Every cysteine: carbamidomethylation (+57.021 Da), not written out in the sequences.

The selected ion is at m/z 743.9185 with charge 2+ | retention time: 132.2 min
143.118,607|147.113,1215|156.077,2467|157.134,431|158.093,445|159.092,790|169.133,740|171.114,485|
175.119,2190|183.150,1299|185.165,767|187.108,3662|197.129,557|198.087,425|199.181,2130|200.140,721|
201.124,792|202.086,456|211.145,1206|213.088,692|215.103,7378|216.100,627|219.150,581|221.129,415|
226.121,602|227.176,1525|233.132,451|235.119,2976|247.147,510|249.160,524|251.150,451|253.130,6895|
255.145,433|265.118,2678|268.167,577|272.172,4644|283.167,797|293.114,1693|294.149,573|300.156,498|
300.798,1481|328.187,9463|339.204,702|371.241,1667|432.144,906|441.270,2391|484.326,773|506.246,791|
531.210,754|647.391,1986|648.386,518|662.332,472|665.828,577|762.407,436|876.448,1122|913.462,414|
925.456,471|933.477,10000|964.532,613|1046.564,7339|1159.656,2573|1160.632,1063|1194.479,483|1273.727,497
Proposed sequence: DVLLLGNDYIVPR
Assignment confidence: 99%
Other candidates: n/a
Formula: C68H111N17O20; Theoretical neutral mass: 1485.8191 Da; Precursor error: +2.2 ppm; Backbone bonds with an ion: 11 of 12; Precursor neutral mass: 1485.822 Da; Residues whose order the peaks leave open: D1-V2
Peak annotations: 143.118 = internal LG-CO, 158.093 = y1-NH3, 169.133 = internal VP-CO, 171.114 = internal LG, 175.119 = y1, 187.108 = a2, 197.129 = internal VP, 199.181 = internal LL-CO, 215.103 = b2, 227.176 = internal LL, 255.145 = y2-NH3, 272.172 = y2, 328.187 = b3, 371.241 = y3, 441.270 = b4, 484.326 = y4, 647.391 = y5, 762.407 = y6, 876.448 = y7, 933.477 = y8, 1046.564 = y9, 1159.656 = y10

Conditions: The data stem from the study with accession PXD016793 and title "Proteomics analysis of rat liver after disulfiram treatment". Material from Rattus norvegicus was analysed. Peptides were produced with trypsin as the protease. Which instrument and fragmentation? Q Exactive and HCD.